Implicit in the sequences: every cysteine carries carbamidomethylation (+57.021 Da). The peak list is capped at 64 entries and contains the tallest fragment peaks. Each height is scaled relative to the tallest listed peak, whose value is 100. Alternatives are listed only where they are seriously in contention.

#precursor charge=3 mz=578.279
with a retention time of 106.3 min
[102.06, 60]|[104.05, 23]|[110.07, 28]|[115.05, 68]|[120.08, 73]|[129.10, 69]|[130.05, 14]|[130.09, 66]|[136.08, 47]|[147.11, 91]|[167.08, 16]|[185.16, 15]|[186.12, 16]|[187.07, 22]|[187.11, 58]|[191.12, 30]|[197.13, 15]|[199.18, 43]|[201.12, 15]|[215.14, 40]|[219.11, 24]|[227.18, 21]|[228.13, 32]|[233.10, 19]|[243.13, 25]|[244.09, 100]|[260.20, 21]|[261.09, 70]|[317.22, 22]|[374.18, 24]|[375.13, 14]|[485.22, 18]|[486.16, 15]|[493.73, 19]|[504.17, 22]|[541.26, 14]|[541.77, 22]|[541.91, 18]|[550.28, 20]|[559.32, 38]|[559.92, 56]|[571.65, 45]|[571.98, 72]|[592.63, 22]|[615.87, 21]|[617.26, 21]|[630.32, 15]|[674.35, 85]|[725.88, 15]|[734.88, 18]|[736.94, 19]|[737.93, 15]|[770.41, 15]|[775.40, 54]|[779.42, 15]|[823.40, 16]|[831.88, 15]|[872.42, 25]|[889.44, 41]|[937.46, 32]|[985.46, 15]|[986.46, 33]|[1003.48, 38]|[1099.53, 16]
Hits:
#1 GGEMEILNNTDNQGIK	confident
Modifications: none
Formula: C70H117N21O28S
Calculated monoisotopic mass: 1731.8098 Da
Protein match: Ras GTPase-activating-like protein IQGAP2 (IQGAP2, Q13576)
Residues: 857-872
Protein's organism: Homo sapiens
Precursor neutral mass: 1731.815 Da
Residues the ladder does not order: N12-Q13
What each peak is:
- 244.09: b3
- 147.11: y1
- 674.35: y6
- 261.09: int EM
- 129.10: y1-H2O
- 115.05: b2
- 130.09: y1-NH3
- 102.06: immonium E
- 775.40: y7
- 199.18: int IL-CO
- 889.44: y8
- 215.14: int EI-CO
- 559.32: y5
- 1003.48: y9
- 986.46: y9-NH3
- 228.13: int LN
- 243.13: int EI
- 872.42: y8-NH3
- 374.18: int MEI
- 104.05: immonium M
- 187.07: int GE
- 504.17: b5
- 317.22: y3
- 617.26: b6
- 260.20: y2
- 227.18: int IL
- 550.28: y10-NH3²⁺
- 493.73: y9-NH3²⁺
- 233.10: int EM-CO
- 1099.53: y10-NH3
- 985.46: y9-H2O
- 486.16: b5-H2O
- 375.13: b4

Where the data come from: This sample is of Homo sapiens origin. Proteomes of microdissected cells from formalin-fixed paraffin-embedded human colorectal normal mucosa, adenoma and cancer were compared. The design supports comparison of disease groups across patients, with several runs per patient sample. The sample: material: colorectal tissue, microdissected cells (FFPE); clinical group: adenoma. enzyme=trypsin. Fragmentation mode: HCD.